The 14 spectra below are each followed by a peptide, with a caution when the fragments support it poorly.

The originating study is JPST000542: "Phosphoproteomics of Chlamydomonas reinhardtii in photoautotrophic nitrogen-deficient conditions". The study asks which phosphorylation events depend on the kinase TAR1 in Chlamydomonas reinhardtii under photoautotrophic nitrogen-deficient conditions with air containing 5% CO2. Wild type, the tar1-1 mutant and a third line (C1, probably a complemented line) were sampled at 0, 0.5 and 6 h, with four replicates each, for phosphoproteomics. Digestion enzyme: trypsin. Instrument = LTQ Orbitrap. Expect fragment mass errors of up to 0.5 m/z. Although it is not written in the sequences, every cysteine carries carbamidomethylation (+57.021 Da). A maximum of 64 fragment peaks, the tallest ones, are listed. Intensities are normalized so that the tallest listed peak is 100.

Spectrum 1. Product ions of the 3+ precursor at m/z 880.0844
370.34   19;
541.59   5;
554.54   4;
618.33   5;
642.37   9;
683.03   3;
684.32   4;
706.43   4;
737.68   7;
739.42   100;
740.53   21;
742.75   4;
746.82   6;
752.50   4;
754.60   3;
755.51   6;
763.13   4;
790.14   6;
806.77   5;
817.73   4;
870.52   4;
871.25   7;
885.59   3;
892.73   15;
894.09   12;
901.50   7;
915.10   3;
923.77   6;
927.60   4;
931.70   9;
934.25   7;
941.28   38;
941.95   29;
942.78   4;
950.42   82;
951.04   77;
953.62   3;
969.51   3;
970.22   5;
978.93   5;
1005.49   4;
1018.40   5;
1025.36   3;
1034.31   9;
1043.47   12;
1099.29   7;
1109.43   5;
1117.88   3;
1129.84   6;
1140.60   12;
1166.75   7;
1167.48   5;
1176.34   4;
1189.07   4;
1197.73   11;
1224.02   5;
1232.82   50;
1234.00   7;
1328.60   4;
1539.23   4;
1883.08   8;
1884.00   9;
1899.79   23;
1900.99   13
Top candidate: GGINVLEAS(+79.97)M(+15.99)DQLNM(+15.99)TLPPWAIR
Confidence: more likely than not
Next best: GGINVLEASM(+15.99)DQLNM(+15.99)T(+79.97)LPPWAIR [less likely]
Explained peaks (first sequence):
| m/z | ion |
|---|---|
| 370.34 | y6++ |
| 642.37 | y5 |
| 739.42 | y6 |
| 740.53 | y6 13C |
| 754.60 | b8 |
| 894.09 | b16++ or y15-H3PO4++ |
| 901.50 | b17-H3PO4++ |
| 941.28 | b17-H2O++ |
| 950.42 | b17++ |
| 953.62 | y8 |
| 969.51 | y16-H2O++ |
| 1034.31 | y17-H2O++ or y17-NH3++ |
| 1232.82 | b22++ |
| 1899.79 | b17 |

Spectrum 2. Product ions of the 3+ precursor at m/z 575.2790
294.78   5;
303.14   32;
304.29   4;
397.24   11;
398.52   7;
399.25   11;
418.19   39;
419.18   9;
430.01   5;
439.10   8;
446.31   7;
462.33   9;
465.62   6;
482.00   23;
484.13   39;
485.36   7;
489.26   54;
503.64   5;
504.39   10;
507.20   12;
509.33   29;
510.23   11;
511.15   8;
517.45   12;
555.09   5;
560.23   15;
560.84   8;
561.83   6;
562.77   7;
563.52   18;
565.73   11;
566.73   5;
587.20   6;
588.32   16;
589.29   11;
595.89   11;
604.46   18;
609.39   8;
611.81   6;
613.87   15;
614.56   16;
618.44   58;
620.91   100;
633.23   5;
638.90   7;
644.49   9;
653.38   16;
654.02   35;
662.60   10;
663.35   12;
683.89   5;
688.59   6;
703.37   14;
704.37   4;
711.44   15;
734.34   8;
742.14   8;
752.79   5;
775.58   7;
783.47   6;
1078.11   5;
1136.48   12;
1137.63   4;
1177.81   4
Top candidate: IKLEPTTS(+79.97)ADVADGAR
Confidence: more likely than not
Next best: IKLEPT(+79.97)TSADVADGAR [less likely]; IKLEPTT(+79.97)SADVADGAR [less likely]
Explained peaks (first sequence):
| m/z | ion |
|---|---|
| 294.78 | y6++ |
| 303.14 | y3 |
| 418.19 | y4 |
| 419.18 | y4 13C |
| 462.33 | b9-H3PO4++ or y9-H2O++ |
| 484.13 | b4 |
| 489.26 | y5 |
| 560.23 | b10-NH3++ or b10-H2O++ |
| 588.32 | y6 |
| 609.39 | b11-H2O++ |
| 611.81 | y12-H2O++ |
| 618.44 | b11++ |
| 620.91 | y12++ |
| 654.02 | b12++ |
| 662.60 | b13-H3PO4++ |
| 703.37 | y7 |
| 704.37 | y7 13C |
| 711.44 | b13++ |
| 775.58 | b15++ |
| 783.47 | b7 |
| 1136.48 | b10 |

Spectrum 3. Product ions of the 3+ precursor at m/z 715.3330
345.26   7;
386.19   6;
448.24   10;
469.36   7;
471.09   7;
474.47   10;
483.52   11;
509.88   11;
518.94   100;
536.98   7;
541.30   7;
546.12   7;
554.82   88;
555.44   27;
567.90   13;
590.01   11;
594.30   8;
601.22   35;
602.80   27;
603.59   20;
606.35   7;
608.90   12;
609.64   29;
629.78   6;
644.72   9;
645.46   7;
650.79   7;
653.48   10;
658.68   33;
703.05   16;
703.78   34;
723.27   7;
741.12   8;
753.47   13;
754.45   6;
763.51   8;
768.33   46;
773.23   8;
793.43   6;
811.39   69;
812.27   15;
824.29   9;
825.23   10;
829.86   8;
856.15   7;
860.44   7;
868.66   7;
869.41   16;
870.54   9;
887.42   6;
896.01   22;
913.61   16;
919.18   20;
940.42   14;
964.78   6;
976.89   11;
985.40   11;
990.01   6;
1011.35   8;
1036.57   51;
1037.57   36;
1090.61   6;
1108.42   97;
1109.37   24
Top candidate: GASRPEAAAPGAPAATS(+79.97)PNAGSR
Confidence: highly likely
Explained peaks:
| m/z | ion |
|---|---|
| 386.19 | y8-H3PO4++ |
| 469.36 | b5 |
| 474.47 | b11-H2O++ |
| 483.52 | b11++ |
| 509.88 | b12-H2O++ |
| 518.94 | b12++ |
| 541.30 | y12-H3PO4++ |
| 554.82 | y11++ |
| 594.30 | b14-NH3++ or b14-H2O++ |
| 601.22 | y6 |
| 602.80 | b14++ |
| 703.05 | y15++ |
| 763.51 | b17-H2O++ |
| 768.33 | y7 |
| 793.43 | b9-H2O |
| 811.39 | b9 |
| 812.27 | b9 13C |
| 869.41 | y8 |
| 870.54 | y8 13C |
| 913.61 | b20++ |
| 940.42 | y9 |
| 985.40 | b22++ |
| 1011.35 | y10 |
| 1036.57 | b12 |
| 1037.57 | b12 13C |
| 1108.42 | y11 |
| 1109.37 | y11 13C |

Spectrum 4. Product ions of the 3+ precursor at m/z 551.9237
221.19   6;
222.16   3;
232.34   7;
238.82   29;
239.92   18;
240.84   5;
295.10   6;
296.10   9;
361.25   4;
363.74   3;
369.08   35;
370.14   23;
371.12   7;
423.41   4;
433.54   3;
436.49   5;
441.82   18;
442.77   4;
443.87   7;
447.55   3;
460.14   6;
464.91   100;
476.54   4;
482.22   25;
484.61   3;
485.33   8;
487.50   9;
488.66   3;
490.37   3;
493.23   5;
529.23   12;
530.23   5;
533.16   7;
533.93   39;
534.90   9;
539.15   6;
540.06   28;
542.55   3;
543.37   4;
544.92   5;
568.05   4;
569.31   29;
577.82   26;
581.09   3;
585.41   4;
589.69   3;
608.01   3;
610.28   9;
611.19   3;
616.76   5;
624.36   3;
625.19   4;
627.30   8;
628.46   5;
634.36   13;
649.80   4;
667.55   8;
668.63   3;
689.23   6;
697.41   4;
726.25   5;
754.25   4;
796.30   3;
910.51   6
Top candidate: EEQLQGSRVS(+79.97)VEGR
Confidence: highly likely
Next best: EEQLQGS(+79.97)RVSVEGR [less likely]
Explained peaks (first sequence):
| m/z | ion |
|---|---|
| 361.25 | y3 |
| 369.08 | b3-H2O |
| 441.82 | y7++ |
| 464.91 | b8++ |
| 482.22 | b4-H2O |
| 485.33 | y8++ |
| 529.23 | y5-H3PO4 |
| 530.23 | y5-H3PO4 13C |
| 577.82 | y10++ |
| 610.28 | b5-H2O or y5-NH3 |
| 627.30 | y5 |
| 634.36 | y11++ |
| 726.25 | y6 |

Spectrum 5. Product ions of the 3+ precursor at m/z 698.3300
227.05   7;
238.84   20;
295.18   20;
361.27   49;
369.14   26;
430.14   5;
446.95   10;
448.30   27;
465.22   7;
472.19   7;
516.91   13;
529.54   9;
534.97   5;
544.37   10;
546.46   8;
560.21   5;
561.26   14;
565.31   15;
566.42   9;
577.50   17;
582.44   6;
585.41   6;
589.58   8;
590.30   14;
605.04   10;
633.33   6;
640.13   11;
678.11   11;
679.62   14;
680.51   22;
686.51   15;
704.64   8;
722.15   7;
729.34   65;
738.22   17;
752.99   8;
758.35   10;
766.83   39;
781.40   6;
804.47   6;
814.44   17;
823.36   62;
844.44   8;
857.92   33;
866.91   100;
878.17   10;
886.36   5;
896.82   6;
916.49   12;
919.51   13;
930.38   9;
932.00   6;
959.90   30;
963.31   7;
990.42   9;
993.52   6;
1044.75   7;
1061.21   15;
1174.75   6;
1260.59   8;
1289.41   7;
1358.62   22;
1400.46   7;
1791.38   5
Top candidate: IS(+79.97)PSPAAEDLIDSVGLSGER
Confidence: more likely than not
Next best: ISPS(+79.97)PAAEDLIDSVGLSGER [less likely]
Explained peaks (first sequence):
| m/z | ion |
|---|---|
| 361.27 | y3 |
| 448.30 | y4 |
| 465.22 | b4 |
| 516.91 | y10++ |
| 544.37 | y5-NH3 or b5-H2O |
| 561.26 | y5 |
| 633.33 | b6 |
| 640.13 | b13-H3PO4++ |
| 686.51 | y13-H2O++ |
| 722.15 | y14-H2O++ |
| 729.34 | b14-H2O++ |
| 738.22 | b14++ |
| 766.83 | b15++ or y15++ |
| 804.47 | y8 |
| 814.44 | b16-H2O++ |
| 823.36 | b16++ |
| 857.92 | b17-H2O++ |
| 866.91 | b17++ |
| 919.51 | y9 |
| 930.38 | b9-H2O |
| 959.90 | b19++ |
| 990.42 | y19++ |
| 1174.75 | b11 |
| 1260.59 | y12 |
| 1358.62 | b13-H2O |

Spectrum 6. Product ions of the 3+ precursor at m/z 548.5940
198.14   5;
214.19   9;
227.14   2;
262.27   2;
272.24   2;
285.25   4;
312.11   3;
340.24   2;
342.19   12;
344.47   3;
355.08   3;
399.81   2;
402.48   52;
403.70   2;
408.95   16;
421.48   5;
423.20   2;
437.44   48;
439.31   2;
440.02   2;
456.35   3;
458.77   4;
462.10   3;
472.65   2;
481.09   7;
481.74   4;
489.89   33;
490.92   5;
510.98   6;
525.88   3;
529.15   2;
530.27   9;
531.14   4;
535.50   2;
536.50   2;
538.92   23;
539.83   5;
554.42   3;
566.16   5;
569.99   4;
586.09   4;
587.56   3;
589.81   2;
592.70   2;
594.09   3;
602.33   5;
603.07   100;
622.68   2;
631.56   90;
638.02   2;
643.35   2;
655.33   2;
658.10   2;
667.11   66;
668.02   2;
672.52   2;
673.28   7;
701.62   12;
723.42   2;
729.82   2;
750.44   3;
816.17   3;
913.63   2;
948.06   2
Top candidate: SGS(+79.97)AGPSFGPPRPPPR
Confidence: more likely than not
Next best: S(+79.97)GSAGPSFGPPRPPPR [less likely]
Explained peaks (first sequence):
| m/z | ion |
|---|---|
| 214.19 | b3-H3PO4 |
| 285.25 | b4-H3PO4 |
| 312.11 | b3 |
| 342.19 | b5-H3PO4 |
| 402.48 | y11+++ |
| 408.95 | y7++ |
| 437.44 | y8++ |
| 440.02 | b5 |
| 510.98 | y9++ |
| 554.42 | y10++ |
| 603.07 | y11++ |
| 631.56 | y12++ |
| 667.11 | y13++ |
| 673.28 | b8-H3PO4 |
| 701.62 | y14-H3PO4++ |
| 750.44 | y14++ |

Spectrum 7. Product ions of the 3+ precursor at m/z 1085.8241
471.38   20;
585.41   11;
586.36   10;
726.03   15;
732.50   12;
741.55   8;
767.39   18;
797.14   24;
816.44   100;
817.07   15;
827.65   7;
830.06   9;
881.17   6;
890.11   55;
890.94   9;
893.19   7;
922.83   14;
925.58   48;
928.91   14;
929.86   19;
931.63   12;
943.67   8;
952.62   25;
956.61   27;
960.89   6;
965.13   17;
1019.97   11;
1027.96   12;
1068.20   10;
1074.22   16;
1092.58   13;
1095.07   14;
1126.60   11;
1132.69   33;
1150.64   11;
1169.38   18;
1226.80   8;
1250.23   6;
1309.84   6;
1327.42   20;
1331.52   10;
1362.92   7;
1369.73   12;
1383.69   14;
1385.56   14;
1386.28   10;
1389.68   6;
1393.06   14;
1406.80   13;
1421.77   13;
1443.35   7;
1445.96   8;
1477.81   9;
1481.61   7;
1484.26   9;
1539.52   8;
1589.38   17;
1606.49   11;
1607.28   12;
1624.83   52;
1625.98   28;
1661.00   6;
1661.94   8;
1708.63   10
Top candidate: AYGSSGATSGLS(+79.97)SSLAFT(+79.97)PVQGIELENPQAR
Confidence: less likely
Next best: AYGSSGATS(+79.97)GLSSSLAFT(+79.97)PVQGIELENPQAR [less likely]; AYGSSGAT(+79.97)SGLSSSLAFT(+79.97)PVQGIELENPQAR [less likely]; AYGS(+79.97)SGATSGLSSSLAFT(+79.97)PVQGIELENPQAR [less likely]
Explained peaks (first sequence):
| m/z | ion |
|---|---|
| 471.38 | y4 |
| 585.41 | y5 |
| 726.03 | y13++ |
| 816.44 | y14++ |
| 827.65 | y7 |
| 881.17 | y15-H2O++ |
| 890.11 | y15++ |
| 925.58 | y16++ |
| 952.62 | b11 or b20-H3PO4++ |
| 956.61 | y8 |
| 1126.60 | y10 |
| 1150.64 | b23++ |
| 1327.42 | b26-H2O++ |
| 1331.52 | y24++ |
| 1393.06 | b28-H3PO4++ or b27++ |
| 1406.80 | b15 |
| 1477.81 | b16 |
| 1624.83 | b17 |
| 1625.98 | b17 13C |

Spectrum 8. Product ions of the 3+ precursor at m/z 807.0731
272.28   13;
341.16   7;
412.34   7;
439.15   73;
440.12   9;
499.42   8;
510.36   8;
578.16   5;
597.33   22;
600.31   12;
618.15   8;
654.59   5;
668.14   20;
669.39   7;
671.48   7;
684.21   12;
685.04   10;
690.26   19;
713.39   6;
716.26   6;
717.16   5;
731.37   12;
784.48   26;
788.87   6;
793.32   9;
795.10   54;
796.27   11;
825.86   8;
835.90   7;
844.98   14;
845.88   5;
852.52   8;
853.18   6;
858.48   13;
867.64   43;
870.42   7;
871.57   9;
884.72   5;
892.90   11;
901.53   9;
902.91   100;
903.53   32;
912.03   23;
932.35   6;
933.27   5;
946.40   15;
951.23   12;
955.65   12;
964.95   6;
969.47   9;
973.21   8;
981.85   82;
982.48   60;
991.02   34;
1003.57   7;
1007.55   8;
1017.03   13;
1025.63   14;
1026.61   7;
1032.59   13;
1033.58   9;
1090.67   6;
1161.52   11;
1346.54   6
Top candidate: M(+15.99)AAAGTVLAPLGPAAAAVTTASAS(+79.97)PR
Confidence: almost certain
Explained peaks:
| m/z | ion |
|---|---|
| 272.28 | y2 |
| 341.16 | y3-H3PO4 |
| 412.34 | y4-H3PO4 |
| 439.15 | y3 |
| 440.12 | y3 13C |
| 499.42 | y5-H3PO4 |
| 510.36 | y4 |
| 578.16 | y13-H3PO4++ |
| 597.33 | y5 |
| 600.31 | b7-H2O |
| 618.15 | b7 |
| 668.14 | y6 |
| 671.48 | y7-H3PO4 |
| 690.26 | b16++ |
| 713.39 | b8-H2O |
| 731.37 | b8 |
| 784.48 | b9-H2O |
| 825.86 | b19++ |
| 835.90 | y18-H2O++ |
| 844.98 | y18++ |
| 867.64 | b20-H2O++ |
| 870.42 | y8 |
| 871.57 | y9-H3PO4 or a10 |
| 901.53 | y19++ |
| 902.91 | b21-H2O++ |
| 912.03 | b21++ |
| 951.23 | y20++ |
| 955.65 | b22++ |
| 969.47 | y9 |
| 981.85 | b23-H2O++ |
| 991.02 | b23++ |
| 1025.63 | b24-H3PO4++ |

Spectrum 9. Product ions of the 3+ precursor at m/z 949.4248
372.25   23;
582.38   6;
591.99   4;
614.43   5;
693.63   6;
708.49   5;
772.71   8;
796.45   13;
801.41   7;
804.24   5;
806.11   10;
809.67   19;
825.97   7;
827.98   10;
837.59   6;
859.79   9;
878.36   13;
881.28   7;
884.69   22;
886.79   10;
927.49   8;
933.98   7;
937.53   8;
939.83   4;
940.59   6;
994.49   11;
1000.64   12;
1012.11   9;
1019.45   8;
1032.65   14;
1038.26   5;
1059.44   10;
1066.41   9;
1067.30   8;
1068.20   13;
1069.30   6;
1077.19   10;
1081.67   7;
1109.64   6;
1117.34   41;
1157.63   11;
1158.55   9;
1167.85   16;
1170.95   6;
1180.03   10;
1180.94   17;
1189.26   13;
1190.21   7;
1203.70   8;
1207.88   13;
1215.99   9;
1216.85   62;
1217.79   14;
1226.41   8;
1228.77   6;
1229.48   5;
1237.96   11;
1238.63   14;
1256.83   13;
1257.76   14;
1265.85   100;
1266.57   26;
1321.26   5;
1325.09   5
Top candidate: TSQPTVASGS(+79.97)ISHQDLYSGST(+79.97)PLPAGK
Confidence: less likely
Next best: TSQPTVAS(+79.97)GSISHQDLYSGST(+79.97)PLPAGK [less likely]; TSQPTVASGS(+79.97)ISHQDLYSGS(+79.97)TPLPAGK [less likely]; TSQPTVASGSIS(+79.97)HQDLYSGST(+79.97)PLPAGK [less likely]
Explained peaks (first sequence):
| m/z | ion |
|---|---|
| 372.25 | y4 |
| 582.38 | y6 |
| 614.43 | b6 |
| 693.63 | y13++ |
| 708.49 | y14-H3PO4++ |
| 796.45 | b16-H3PO4++ |
| 801.41 | a9 |
| 825.97 | y15++ |
| 994.49 | y10 |
| 1000.64 | y18-H2O++ |
| 1032.65 | y20-H3PO4++ |
| 1038.26 | y19++ |
| 1059.44 | y11-H3PO4 |
| 1068.20 | y21-H3PO4++ |
| 1081.67 | y20++ |
| 1109.64 | b11 |
| 1117.34 | y21++ |
| 1157.63 | y11 |
| 1158.55 | y11 13C |
| 1189.26 | b23-H3PO4++ |
| 1216.85 | y23++ or y24-H3PO4++ |
| 1237.96 | b23++ or b24-H3PO4++ |
| 1265.85 | y24++ |

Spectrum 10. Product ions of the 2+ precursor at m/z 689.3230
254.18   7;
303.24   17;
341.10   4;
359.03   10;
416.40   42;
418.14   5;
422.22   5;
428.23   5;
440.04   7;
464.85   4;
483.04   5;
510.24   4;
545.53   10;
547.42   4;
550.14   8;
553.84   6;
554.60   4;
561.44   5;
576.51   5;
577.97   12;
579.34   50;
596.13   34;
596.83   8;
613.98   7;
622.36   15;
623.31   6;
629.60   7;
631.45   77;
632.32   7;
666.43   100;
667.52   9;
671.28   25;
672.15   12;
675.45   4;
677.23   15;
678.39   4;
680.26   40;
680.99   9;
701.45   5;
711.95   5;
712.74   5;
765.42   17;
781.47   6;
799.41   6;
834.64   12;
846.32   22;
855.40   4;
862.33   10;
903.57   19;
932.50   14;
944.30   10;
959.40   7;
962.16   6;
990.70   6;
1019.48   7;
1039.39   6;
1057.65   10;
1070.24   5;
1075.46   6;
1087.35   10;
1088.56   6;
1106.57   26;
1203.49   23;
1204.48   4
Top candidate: ATVSSS(+79.97)VSYLQR
Confidence: highly likely
Next best: ATVSS(+79.97)SVSYLQR [less likely]
Explained peaks (first sequence):
| m/z | ion |
|---|---|
| 254.18 | b3-H2O |
| 303.24 | y2 |
| 416.40 | y3 |
| 428.23 | b5-H2O |
| 510.24 | y8++ |
| 553.84 | y9++ |
| 561.44 | y4-H2O |
| 579.34 | y4 |
| 666.43 | y5 |
| 667.52 | y5 13C |
| 680.26 | precursor-H2O++ |
| 701.45 | b8-H3PO4 |
| 765.42 | y6 |
| 781.47 | b8-H2O |
| 799.41 | b8 |
| 834.64 | y7-H3PO4 |
| 932.50 | y7 |
| 1019.48 | y8 |
| 1075.46 | b10 |
| 1106.57 | y9 |
| 1203.49 | b11 |
| 1204.48 | b11 13C |

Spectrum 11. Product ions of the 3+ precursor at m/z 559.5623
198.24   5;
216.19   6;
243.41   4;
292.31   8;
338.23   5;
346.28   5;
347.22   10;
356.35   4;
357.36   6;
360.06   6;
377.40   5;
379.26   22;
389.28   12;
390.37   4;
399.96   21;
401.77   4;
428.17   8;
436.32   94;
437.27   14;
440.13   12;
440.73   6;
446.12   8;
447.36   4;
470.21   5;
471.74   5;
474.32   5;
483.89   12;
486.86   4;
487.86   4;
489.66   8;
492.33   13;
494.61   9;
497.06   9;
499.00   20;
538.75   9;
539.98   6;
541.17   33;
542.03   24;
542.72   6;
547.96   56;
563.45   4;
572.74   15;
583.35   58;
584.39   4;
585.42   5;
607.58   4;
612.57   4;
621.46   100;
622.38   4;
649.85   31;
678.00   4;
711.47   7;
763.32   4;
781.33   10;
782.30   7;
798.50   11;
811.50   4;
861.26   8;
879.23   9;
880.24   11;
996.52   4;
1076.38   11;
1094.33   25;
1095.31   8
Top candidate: DGTQS(+79.97)YFSQFGGFR
Confidence: more likely than not
Next best: DGTQSY(+79.97)FSQFGGFR [less likely]; DGT(+79.97)QSYFSQFGGFR [less likely]
Explained peaks (first sequence):
| m/z | ion |
|---|---|
| 292.31 | y5++ |
| 356.35 | y6++ |
| 379.26 | y3 |
| 399.96 | y7++ |
| 436.32 | y4 |
| 437.27 | y4 13C |
| 440.13 | b7++ |
| 483.89 | b8++ |
| 499.00 | b9-H3PO4++ |
| 538.75 | b9-H2O++ |
| 541.17 | a5 |
| 547.96 | b9++ |
| 572.74 | b10-H3PO4++ |
| 583.35 | y5 |
| 584.39 | y5 13C |
| 621.46 | b10++ |
| 649.85 | b11++ |
| 711.47 | y6 |
| 781.33 | y13++ or b7-H3PO4 |
| 798.50 | y7 |
| 861.26 | b7-H2O |
| 879.23 | b7 |
| 996.52 | b9-H3PO4 |
| 1076.38 | b9-H2O |
| 1094.33 | b9 |
| 1095.31 | b9 13C |

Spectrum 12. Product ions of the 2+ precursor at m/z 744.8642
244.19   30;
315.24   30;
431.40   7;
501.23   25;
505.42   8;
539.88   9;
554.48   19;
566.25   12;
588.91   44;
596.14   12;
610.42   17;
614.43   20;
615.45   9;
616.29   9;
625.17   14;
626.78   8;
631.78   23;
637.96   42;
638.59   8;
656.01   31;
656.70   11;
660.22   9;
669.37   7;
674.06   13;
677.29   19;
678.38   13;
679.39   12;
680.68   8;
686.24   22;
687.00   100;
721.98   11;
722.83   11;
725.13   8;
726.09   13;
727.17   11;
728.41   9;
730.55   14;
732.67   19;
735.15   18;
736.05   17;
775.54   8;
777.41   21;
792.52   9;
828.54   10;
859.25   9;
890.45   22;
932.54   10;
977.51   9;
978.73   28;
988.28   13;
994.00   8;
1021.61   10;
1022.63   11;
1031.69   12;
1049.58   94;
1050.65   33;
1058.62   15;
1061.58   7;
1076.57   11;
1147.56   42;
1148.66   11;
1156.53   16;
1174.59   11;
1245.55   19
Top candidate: TLS(+79.97)RGS(+79.97)ILSVAPK
Confidence: highly likely
Explained peaks:
| m/z | ion |
|---|---|
| 244.19 | y2 |
| 315.24 | y3 |
| 501.23 | y5 |
| 505.42 | y10-H3PO4++ |
| 554.48 | y10++ |
| 588.91 | y11-H3PO4++ |
| 614.43 | y6 |
| 615.45 | y6 13C |
| 637.96 | y11++ |
| 777.41 | b7-H3PO4 |
| 890.45 | b8-H3PO4 |
| 977.51 | b9-H3PO4 |
| 1076.57 | b10-H3PO4 |
| 1147.56 | b11-H3PO4 |
| 1148.66 | b11-H3PO4 13C |
| 1156.53 | b10-H2O |
| 1174.59 | b10 |
| 1245.55 | b11 |

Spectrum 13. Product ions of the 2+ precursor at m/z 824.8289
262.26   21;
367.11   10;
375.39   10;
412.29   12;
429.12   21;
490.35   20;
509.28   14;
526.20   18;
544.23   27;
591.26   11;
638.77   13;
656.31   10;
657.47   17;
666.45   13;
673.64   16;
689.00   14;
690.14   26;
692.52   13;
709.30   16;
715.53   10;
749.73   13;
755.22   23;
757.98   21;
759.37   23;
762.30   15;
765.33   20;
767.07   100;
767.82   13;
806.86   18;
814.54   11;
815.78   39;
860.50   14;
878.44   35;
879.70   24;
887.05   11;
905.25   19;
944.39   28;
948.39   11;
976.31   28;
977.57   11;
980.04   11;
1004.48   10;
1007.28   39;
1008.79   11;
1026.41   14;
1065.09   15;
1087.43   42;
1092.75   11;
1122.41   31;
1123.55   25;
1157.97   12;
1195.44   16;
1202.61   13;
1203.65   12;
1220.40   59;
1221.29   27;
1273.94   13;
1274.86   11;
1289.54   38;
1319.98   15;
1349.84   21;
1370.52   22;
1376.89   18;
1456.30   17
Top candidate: SNQVDEAS(+79.97)M(+15.99)TDLSR
Confidence: highly likely
Next best: SNQVDEASM(+15.99)T(+79.97)DLSR [less likely]
Explained peaks (first sequence):
| m/z | ion |
|---|---|
| 262.26 | y2 |
| 375.39 | y3 |
| 412.29 | b4-NH3 |
| 429.12 | b4 |
| 490.35 | y4 |
| 526.20 | b5-H2O |
| 544.23 | b5 |
| 591.26 | y5 |
| 656.31 | b6-NH3 |
| 815.78 | precursor-H2O++ |
| 878.44 | y8-H3PO4 |
| 905.25 | y7 |
| 976.31 | y8 |
| 1007.28 | y9-H3PO4 |
| 1122.41 | y10-H3PO4 |
| 1123.55 | y10-H3PO4 13C |
| 1220.40 | y10 |
| 1221.29 | y10 13C |
| 1289.54 | b12-H3PO4 |
| 1370.52 | b12-NH3 |

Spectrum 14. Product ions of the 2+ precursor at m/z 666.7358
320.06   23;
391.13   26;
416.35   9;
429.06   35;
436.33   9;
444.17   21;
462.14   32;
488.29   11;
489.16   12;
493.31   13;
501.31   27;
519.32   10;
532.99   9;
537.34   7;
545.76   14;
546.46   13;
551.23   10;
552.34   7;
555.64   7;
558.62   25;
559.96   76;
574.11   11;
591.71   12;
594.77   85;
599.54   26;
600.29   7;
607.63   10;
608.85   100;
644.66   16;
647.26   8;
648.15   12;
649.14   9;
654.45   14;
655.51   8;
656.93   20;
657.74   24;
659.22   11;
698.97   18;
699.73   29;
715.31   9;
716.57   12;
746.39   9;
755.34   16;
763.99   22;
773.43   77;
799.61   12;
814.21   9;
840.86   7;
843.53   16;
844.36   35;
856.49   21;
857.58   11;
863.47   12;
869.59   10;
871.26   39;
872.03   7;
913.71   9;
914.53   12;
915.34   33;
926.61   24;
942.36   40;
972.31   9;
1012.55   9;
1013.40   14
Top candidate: DGFAAGS(+79.97)TS(+79.97)FGR
Confidence: more likely than not
Next best: DGFAAGS(+79.97)T(+79.97)SFGR [less likely]
Explained peaks (first sequence):
| m/z | ion |
|---|---|
| 320.06 | b3 |
| 391.13 | b4 |
| 436.33 | y7++ |
| 444.17 | b5-H2O |
| 462.14 | b5 |
| 519.32 | b6 |
| 600.29 | y11-H2O++ |
| 647.26 | y5 |
| 657.74 | precursor-H2O++ |
| 814.21 | y6 |
| 844.36 | y8-H3PO4 |
| 871.26 | y7 |
| 915.34 | y9-H3PO4 |
| 942.36 | y8 |
| 1013.40 | y9 |